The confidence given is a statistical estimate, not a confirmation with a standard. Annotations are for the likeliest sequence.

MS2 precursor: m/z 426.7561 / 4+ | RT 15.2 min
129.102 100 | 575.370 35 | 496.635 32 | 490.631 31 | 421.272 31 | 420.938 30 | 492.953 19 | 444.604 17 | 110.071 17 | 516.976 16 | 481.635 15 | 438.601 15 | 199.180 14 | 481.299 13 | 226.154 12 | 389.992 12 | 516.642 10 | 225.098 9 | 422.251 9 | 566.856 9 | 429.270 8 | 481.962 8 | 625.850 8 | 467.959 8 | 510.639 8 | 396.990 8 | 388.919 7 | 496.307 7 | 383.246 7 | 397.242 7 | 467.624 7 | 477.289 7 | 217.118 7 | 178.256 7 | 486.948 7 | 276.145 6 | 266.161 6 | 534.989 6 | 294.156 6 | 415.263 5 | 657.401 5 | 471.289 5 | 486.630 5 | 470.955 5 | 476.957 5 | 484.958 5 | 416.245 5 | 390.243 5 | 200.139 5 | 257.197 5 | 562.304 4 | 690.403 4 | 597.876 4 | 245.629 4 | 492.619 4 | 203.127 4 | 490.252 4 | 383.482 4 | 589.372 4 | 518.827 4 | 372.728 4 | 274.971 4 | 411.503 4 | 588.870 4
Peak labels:
110.07 immonium H
129.10 a2
217.12 y2
266.16 a3
276.15 b3-H2O
294.16 b3
422.25 p-H2O 4+
467.62 b12 3+
467.96 b12 3+ isotope
470.96 y12 3+
471.29 y12 3+ isotope
490.25 internal HSHK
496.64 b13 3+
516.64 y13 3+
516.98 y13 3+ isotope
Candidates:
1) GVHSHKKKKIRTSPT 0.75
2) another sequence or form 0.25
Precursor neutral mass: 1702.995 Da

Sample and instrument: This sample is of Homo sapiens origin. The sample: material: brain tumor tissue; clinical group: medulloblastoma; extract: HLA class II immunoprecipitation (Tü39 and L243). Digestion protocol: none (no protease). Setup: Orbitrap Fusion Lumos, HCD.